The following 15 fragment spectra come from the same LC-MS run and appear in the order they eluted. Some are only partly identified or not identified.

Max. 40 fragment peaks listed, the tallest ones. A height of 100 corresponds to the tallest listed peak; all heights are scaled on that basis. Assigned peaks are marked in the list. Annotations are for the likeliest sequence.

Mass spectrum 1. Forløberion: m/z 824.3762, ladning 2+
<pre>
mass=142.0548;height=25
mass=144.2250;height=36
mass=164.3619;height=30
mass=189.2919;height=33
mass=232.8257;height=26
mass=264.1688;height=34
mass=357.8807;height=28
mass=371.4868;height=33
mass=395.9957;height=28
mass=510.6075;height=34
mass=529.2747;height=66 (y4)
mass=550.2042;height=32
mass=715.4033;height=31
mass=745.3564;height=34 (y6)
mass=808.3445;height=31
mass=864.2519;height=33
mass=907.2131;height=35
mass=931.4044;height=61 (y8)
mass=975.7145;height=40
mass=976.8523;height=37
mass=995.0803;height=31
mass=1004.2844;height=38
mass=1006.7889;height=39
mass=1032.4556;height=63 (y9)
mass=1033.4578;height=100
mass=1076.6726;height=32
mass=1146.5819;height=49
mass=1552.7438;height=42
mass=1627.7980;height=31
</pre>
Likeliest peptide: VDNSSLTGESEPQT[Formyl]R - outside chance

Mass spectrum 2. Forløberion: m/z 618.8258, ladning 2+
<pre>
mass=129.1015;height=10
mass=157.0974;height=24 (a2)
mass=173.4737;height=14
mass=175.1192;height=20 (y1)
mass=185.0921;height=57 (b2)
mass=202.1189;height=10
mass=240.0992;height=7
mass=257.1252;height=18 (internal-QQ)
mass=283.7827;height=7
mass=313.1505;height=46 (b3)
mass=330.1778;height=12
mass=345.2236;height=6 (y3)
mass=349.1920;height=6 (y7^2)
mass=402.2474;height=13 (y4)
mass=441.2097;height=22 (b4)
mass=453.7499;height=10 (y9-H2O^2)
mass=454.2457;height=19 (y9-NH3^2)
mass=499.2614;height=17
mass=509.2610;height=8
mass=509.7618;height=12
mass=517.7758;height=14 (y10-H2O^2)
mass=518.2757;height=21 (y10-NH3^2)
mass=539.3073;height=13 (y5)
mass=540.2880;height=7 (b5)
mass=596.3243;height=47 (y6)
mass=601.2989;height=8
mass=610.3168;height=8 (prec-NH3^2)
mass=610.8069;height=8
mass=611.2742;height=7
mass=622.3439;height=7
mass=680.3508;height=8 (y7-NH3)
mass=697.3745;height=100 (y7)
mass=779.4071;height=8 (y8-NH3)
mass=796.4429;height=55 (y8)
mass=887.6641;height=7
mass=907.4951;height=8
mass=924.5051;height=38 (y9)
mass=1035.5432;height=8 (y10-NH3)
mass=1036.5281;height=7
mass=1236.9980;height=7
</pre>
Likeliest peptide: [Formyl]-GVQQVTGHGGLR - probable

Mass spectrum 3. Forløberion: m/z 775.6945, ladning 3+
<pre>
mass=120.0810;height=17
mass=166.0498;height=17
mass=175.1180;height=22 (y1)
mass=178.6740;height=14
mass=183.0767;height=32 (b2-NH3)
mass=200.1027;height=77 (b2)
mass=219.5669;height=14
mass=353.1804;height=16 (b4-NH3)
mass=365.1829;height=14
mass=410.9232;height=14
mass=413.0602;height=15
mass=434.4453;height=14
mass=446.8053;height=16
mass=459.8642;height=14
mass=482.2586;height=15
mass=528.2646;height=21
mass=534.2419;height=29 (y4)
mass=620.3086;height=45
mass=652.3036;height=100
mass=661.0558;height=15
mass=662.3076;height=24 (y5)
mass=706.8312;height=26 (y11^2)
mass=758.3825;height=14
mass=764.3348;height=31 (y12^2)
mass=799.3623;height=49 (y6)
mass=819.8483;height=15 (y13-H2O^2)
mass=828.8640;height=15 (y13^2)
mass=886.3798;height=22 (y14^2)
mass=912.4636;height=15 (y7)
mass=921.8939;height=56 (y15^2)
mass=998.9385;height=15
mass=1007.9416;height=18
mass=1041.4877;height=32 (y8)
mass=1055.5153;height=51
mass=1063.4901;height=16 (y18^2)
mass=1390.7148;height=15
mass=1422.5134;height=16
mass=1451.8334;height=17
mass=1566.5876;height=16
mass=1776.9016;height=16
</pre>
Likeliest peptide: AQLGIADEN[Deamidated]GWQEIHQAC[Carbamidomethyl]QR - secure

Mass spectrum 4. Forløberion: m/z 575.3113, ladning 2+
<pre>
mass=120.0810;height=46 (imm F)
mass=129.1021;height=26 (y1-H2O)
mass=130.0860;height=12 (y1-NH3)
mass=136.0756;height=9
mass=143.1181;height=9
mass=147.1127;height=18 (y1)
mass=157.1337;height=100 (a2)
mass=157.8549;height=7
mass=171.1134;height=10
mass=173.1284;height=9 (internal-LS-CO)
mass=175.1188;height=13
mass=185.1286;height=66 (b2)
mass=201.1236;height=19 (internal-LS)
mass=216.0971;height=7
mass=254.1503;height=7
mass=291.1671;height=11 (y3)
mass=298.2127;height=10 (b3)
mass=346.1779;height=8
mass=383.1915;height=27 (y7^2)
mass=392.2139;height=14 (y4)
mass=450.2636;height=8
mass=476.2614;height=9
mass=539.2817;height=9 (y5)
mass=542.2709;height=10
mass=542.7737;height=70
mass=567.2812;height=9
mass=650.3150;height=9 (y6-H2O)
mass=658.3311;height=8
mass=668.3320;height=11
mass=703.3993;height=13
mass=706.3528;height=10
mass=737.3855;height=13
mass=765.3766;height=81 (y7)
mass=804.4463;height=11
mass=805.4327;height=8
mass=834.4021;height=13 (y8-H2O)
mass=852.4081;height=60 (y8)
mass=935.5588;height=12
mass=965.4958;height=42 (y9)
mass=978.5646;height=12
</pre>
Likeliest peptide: ALLSPT[Formyl]FTSGK - probable

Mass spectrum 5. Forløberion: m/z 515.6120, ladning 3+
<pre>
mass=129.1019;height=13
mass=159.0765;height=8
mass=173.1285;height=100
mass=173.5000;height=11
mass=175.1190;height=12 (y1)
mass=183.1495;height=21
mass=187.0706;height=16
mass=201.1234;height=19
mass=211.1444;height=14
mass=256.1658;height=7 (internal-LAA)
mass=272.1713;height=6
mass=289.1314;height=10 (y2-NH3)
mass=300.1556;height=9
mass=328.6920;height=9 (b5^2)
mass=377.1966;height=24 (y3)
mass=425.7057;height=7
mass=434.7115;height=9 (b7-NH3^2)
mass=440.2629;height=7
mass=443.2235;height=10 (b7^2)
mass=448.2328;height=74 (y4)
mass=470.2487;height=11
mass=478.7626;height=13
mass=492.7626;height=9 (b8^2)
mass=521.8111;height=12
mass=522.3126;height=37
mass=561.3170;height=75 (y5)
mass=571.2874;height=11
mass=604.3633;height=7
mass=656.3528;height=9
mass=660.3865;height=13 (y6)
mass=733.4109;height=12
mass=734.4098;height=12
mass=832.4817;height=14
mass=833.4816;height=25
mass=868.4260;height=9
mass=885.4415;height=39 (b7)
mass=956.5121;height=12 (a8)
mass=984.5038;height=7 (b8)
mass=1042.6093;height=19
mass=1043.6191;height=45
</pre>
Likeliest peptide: KREELS[Formyl]NVLAAMR - outside chance; or [Formyl]-KREELSNVLAAMR - outside chance

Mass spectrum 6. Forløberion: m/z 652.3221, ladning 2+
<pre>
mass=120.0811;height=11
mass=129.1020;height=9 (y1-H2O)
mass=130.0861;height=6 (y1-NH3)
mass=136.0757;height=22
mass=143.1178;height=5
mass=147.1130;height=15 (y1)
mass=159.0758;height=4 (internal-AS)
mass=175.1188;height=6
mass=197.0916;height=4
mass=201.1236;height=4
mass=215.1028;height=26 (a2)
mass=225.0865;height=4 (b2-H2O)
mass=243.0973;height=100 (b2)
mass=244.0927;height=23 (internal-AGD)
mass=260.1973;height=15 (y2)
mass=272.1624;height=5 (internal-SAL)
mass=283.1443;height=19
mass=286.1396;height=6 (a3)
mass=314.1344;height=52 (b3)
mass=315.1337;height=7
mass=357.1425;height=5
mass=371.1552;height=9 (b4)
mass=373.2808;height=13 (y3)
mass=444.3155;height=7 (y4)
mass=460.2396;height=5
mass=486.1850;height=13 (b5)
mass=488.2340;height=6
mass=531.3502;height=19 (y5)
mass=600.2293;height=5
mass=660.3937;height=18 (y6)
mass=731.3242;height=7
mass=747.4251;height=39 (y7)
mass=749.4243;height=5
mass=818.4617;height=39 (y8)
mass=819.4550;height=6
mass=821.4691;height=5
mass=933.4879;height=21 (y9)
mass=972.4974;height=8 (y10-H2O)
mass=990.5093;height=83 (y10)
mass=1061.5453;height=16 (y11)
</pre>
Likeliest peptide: [Formyl]-DVAGDASESALLK - probable

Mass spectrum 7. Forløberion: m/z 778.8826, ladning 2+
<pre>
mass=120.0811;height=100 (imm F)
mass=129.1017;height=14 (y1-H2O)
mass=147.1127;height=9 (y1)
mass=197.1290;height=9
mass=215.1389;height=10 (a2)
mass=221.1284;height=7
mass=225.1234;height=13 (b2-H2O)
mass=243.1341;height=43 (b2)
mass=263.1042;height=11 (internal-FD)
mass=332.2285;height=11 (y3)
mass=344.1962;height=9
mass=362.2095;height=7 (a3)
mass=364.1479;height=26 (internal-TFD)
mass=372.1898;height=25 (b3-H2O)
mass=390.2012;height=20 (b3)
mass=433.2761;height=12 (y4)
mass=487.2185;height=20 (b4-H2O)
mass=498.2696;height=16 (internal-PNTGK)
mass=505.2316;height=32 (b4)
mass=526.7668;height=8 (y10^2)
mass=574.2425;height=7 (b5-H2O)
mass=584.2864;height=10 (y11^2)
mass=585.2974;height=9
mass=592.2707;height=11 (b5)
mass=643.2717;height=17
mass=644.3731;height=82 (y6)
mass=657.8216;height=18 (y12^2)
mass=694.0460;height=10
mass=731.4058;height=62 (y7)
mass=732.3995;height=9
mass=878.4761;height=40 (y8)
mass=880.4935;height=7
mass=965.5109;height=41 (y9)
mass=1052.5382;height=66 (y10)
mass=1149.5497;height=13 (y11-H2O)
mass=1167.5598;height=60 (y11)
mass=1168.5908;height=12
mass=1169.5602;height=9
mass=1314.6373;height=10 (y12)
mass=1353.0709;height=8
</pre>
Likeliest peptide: [Formyl]-LTFDSSFSPNTGKK - favoured; or LT[Formyl]FDSSFSPNTGKK - outside chance

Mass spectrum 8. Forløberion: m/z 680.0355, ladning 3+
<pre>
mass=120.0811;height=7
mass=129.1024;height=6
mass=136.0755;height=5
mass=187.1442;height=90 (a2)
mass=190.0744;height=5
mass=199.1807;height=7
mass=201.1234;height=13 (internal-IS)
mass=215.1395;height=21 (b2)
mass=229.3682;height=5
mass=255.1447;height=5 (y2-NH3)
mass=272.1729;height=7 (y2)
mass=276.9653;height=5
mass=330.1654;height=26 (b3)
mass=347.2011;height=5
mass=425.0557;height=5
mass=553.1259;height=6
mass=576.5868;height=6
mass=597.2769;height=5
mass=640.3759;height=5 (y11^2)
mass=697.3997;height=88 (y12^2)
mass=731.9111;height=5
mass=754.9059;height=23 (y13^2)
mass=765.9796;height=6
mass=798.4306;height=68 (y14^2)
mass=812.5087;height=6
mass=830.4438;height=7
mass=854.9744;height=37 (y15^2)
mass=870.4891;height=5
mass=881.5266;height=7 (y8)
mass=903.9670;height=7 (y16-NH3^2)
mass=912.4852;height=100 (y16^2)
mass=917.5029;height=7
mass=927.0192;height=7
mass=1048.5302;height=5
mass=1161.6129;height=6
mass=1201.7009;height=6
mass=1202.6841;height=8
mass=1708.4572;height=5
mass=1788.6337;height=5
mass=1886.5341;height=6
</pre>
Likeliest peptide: TLDISN[Deamidated]NRLESLPAQLPR - probable

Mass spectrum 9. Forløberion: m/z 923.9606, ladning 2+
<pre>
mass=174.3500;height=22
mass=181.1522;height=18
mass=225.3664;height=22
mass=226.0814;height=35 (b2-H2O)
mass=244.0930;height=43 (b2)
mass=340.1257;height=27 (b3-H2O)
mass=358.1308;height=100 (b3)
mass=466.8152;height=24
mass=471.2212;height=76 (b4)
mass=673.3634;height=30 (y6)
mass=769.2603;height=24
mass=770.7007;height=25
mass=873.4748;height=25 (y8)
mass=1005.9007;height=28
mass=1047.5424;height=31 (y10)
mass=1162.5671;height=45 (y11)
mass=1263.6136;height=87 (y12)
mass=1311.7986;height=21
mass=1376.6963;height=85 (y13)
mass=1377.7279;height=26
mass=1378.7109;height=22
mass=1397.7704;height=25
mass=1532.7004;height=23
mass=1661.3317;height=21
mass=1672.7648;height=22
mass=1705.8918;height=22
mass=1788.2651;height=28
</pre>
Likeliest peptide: [Formyl]-SQNIITDSSSLNAEAIR - probable

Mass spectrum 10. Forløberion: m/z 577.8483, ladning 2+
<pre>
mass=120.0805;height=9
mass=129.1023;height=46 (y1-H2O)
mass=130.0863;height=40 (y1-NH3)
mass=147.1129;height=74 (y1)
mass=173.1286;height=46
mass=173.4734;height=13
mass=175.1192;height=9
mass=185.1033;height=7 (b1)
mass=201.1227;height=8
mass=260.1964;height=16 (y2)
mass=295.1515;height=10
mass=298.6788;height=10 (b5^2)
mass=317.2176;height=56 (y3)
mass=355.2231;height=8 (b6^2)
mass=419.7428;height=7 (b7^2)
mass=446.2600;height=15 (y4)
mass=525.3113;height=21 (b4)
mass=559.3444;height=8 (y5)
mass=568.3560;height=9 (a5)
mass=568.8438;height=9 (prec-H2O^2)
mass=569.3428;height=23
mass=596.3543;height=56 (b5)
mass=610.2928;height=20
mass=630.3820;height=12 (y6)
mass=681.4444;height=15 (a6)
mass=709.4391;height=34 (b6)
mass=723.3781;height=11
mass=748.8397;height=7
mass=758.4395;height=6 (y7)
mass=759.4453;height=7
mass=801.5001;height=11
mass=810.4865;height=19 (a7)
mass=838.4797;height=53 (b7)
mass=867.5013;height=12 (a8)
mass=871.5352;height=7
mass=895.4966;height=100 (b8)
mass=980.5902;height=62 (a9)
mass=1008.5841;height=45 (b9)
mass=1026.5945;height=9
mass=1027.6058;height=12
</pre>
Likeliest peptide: [Formyl]-RVLQALEGLK - probable

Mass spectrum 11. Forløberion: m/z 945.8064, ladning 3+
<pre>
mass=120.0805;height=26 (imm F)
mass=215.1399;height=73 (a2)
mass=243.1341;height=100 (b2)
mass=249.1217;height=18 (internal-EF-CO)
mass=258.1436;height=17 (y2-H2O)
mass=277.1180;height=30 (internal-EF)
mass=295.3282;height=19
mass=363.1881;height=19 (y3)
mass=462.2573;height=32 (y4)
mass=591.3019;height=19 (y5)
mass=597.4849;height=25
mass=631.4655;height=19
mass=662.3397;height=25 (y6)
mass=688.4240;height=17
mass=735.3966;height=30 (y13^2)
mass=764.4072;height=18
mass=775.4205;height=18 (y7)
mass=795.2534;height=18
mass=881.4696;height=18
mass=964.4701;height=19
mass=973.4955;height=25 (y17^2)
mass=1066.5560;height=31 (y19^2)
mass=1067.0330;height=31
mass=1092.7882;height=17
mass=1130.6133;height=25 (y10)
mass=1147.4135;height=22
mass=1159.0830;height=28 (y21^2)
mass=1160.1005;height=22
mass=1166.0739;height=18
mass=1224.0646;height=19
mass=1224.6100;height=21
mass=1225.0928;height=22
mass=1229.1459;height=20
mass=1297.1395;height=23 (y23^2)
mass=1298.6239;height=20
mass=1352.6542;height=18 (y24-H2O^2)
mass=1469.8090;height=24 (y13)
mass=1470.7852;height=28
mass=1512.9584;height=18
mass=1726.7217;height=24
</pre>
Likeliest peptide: IEFEGQSVDFVDPNKQNLIAEVST[Formyl]K - outside chance; or IEFEGQSVDFVDPNKQNLIAEVS[Formyl]TK - outside chance

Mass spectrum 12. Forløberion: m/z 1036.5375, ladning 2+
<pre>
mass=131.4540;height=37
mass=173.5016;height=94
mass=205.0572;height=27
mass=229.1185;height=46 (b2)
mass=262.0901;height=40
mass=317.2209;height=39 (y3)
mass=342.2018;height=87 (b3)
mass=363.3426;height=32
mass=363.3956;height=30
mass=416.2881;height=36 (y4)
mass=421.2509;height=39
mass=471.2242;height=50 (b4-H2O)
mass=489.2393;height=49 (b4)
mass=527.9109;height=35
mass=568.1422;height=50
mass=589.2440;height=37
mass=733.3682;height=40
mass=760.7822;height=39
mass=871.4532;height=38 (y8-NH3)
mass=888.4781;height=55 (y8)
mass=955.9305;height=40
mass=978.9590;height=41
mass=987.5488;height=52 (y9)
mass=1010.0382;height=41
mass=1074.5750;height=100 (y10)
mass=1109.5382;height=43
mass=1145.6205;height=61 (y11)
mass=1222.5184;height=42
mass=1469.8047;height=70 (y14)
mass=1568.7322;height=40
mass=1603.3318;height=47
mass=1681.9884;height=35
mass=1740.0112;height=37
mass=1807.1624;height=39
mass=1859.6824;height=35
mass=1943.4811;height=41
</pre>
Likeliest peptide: [Formyl]-TVLM[Oxidation]NPNIASVQTNEVGLK - probable

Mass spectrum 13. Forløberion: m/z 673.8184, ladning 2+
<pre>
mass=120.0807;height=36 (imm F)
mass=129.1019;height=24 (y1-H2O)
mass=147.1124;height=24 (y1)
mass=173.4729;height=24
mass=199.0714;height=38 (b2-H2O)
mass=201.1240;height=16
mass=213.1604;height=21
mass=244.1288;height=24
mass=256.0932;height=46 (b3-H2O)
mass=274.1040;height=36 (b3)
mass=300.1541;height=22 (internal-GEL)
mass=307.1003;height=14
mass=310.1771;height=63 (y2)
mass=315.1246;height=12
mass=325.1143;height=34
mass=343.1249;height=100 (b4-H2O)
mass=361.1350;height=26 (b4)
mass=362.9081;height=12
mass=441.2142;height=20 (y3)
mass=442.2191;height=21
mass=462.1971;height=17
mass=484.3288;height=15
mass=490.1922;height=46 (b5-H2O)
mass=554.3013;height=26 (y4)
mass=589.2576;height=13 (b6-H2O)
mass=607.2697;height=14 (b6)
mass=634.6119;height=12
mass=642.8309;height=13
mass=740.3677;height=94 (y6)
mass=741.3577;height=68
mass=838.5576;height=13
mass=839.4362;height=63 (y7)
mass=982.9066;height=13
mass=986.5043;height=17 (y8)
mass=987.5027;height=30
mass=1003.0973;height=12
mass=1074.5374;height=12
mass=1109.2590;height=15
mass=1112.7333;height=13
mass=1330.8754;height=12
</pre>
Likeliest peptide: [Formyl]-STGSFVGELMYK - probable

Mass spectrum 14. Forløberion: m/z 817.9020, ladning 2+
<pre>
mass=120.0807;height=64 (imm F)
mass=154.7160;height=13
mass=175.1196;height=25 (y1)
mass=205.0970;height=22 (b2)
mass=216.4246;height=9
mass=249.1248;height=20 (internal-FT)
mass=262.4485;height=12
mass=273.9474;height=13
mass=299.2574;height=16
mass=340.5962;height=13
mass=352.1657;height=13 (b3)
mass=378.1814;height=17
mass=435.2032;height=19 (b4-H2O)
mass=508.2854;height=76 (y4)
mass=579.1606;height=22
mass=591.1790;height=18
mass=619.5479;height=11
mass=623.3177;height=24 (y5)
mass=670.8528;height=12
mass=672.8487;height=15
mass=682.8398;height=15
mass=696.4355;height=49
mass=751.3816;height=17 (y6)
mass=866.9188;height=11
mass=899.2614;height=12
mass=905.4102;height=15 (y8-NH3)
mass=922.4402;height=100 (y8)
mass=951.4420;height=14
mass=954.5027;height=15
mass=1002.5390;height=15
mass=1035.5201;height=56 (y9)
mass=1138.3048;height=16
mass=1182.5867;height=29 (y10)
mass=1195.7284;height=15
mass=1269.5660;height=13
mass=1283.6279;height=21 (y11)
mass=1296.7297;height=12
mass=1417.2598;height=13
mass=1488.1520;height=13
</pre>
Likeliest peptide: FGFTFLGNQN[Deamidated]GYIR - secure

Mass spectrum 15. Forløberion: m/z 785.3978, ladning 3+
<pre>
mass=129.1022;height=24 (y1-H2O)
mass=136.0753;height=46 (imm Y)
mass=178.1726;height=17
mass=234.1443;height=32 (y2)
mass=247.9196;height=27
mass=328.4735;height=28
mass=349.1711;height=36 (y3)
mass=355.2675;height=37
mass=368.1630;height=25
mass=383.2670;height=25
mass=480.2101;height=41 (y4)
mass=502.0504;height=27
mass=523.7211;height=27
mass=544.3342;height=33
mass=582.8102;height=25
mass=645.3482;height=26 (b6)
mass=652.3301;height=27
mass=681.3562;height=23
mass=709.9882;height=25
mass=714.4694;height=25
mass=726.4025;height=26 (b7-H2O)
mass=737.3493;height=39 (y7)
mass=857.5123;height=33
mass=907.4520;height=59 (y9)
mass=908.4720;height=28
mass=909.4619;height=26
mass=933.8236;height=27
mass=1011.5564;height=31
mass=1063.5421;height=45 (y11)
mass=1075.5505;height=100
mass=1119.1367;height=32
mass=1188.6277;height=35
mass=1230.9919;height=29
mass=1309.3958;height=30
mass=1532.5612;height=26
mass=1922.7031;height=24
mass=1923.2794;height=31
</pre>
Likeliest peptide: TTLTDLVPGTEYGVGISAVMN[Deamidated]SK - probable

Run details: Sample origin: Mus musculus. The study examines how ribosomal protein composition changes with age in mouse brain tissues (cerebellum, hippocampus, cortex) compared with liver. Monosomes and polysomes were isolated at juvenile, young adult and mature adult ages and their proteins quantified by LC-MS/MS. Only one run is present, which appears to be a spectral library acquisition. Experimental condition: strain: CD-1 IGS. The protease here was trypsin. The instrument was Orbitrap Fusion.